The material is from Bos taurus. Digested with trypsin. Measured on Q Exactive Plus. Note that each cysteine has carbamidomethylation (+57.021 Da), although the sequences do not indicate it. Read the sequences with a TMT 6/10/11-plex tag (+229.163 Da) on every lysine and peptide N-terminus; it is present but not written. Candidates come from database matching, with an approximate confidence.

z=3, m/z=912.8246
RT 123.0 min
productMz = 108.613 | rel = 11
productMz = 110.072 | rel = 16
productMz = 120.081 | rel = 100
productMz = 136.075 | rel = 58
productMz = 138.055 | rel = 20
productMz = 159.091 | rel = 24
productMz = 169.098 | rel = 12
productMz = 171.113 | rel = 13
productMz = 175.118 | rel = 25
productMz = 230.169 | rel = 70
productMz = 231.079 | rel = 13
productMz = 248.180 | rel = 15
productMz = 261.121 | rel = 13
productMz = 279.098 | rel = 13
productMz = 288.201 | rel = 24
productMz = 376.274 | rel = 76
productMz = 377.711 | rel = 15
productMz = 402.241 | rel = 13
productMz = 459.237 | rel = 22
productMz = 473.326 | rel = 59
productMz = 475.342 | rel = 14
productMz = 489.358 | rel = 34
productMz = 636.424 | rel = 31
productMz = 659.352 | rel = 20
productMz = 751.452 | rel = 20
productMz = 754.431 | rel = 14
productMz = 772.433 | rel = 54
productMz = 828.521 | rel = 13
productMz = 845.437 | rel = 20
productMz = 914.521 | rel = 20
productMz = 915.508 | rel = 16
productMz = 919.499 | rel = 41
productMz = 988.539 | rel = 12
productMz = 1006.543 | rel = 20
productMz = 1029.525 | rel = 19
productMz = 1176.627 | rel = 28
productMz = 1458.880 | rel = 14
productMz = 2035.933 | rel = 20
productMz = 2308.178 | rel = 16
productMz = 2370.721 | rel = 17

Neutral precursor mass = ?
In daltons, 2735.452, from (m/z − 1.00728) × 3.

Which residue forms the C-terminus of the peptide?
Lysine, i.e. K.

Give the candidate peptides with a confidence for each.
- DNISLFSLGIGFDVDYDFLK (high, 99%)

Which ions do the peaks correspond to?
376.274: y1 +K | 489.358: y2 +L | 636.424: y3 +F | 751.452: y4 +D | 914.521: y5 +Y | 1029.525: y6 +D | 459.237: b2 +DN | 659.352: b4 +IS | 772.433: b5 +L | 919.499: b6 +F | 1006.543: b7 +S | 1176.627: b9 +LG | 754.431: b5-H2O | 988.539: b7-H2O | 171.113: int(LG) | 279.098: int(DY) | 120.081: Imm-F | 136.075: Imm-Y | 230.169: cleaved tag

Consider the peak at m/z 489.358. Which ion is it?
m/z 489.358 represents y2, namely the last 2 residues (LK), charge 1+.